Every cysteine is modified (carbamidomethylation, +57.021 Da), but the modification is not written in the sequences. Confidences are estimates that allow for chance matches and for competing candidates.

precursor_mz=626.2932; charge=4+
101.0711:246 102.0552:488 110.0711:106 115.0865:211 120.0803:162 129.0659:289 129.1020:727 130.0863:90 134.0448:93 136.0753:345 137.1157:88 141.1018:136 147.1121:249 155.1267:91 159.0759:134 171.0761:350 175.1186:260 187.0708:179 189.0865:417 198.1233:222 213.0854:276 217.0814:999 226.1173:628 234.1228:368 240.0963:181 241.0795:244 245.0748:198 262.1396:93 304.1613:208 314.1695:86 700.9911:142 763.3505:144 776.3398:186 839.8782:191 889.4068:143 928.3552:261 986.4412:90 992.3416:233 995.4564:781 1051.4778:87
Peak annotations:
ion	m/z
y1 +K	147.1121
y2 +D	262.1396
y13++	839.8782
y14++ +V	889.4068
y16++ +PD	995.4564
b2 +TD	217.0814
y1-H2O	129.1020
y1-NH3	130.0863
y16-H2O++	986.4412
a2	189.0865
imm. Q	101.0711
imm. E	102.0552
Putative IDs:
- TDAPQPDVKEEEEEKEEEKDK - high, 90%
Calculated mass: 2501.1293 Da
Precursor error: +5.7 ppm
Explained intensity: 43%
Cleavages seen: 6 of 20
Taxon: Homo sapiens

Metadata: Sample: Homo sapiens. Recorded for this sample: material: breast tumour tissue (FFPE) spiked with super-SILAC mix. Digest: trypsin. Precursor fragmentation: HCD.